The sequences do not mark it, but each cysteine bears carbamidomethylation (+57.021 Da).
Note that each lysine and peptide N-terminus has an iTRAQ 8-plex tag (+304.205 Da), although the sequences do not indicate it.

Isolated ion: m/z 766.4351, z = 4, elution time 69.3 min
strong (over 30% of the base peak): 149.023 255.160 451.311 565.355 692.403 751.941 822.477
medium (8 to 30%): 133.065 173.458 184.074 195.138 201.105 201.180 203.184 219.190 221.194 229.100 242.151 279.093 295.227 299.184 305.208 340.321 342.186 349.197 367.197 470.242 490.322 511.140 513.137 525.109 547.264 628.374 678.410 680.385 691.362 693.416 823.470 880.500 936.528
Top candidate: KIEFEQFLPMLQAISNNK [fairly confident]
Modifications: only the fixed ones
Elemental formula: C119[13C]21H228N33[15N]3O37S
Theoretical neutral mass: 3061.7402 Da
Precursor error: -9.4 ppm
Bond coverage: 7 of 17
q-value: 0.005
Neutral mass: 3061.711 Da
Stretches of unproven order: K1-E3, F4-E5, F7-L8, P9-M10, L11-N16
Annotated peaks:
- cleaved tag, 305.208
- y1, 451.311
- internal-PMLQ, 470.242
- b3^2+, 490.322
- y2, 565.355
- b5^2+, 628.374
- b6^2+, 692.403
- b8^2+, 822.477
- b10^2+, 936.528

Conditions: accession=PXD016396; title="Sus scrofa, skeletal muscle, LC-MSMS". Organism: Sus scrofa domesticus. The sample: run type: fraction series; strain: Duroc x Landrace x Large White crossbred; material: longissimus dorsi skeletal muscle; multiplexed diets: control (1.31% lysine), lysine deficiency (0.83% lysine), lysine rescue, pooled reference; fraction: 8. Enzyme: trypsin. Spectra were acquired by HCD fragmentation; the instrument was Orbitrap Fusion.